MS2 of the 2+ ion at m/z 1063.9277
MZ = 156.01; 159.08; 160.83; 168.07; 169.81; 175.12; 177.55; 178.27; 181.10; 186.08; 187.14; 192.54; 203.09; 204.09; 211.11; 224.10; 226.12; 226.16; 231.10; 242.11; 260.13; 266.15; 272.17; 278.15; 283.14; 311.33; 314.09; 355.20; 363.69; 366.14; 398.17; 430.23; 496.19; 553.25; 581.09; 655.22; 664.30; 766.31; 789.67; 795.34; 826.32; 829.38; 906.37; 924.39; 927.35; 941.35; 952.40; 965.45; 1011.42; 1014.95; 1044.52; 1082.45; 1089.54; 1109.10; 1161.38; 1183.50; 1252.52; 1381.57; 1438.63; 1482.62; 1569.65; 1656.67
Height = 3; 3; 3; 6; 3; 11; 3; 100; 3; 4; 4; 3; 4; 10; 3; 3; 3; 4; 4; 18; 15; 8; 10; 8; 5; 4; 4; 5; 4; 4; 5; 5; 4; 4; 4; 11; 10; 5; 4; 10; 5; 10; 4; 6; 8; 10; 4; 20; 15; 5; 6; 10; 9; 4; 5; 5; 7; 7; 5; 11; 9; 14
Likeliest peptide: SATLSSTES(ph)TASEMQEEMK 85%; alternatively SATLSST(ph)ESTASEMQEEMK 5%
Modifications: phosphorylation on S9; Elemental formula: C80H136N21O40PS2; Monoisotopic mass: 2125.8432 Da; Error: -1.1 ppm; Explained intensity: 32%; Precursor neutral mass: 2125.841 Da; Residues whose order the peaks leave open: S1-A2, L4-S9, Q15-E17, M18-K19
Assignments (top candidate): 159.08 [b2]; 242.11 [b3-H2O]; 260.13 [b3]; 278.15 [y2]; 355.20 [b4-H2O]; 664.30 [y5]; 795.34 [y6]; 906.37 [y7-H2O]; 924.39 [y7]; 1011.42 [y8]; 1014.95 [precursor-H3PO4 2+]; 1082.45 [y9]; 1183.50 [y10]; 1252.52 [y11-H3PO4]; 1381.57 [y12-H3PO4]; 1482.62 [y13-H3PO4]; 1569.65 [y14-H3PO4]; 1656.67 [y15-H3PO4]

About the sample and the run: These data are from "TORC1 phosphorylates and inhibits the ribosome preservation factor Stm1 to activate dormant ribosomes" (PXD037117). Species in the dataset: Saccharomyces cerevisiae and Homo sapiens. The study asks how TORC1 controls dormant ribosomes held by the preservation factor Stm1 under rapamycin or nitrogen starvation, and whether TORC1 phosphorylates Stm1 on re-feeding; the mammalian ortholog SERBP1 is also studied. Experimental condition: extract: phosphopeptides (Fe(III)-IMAC enrichment). The mass spectrometer used for acquisition was Orbitrap Fusion Lumos.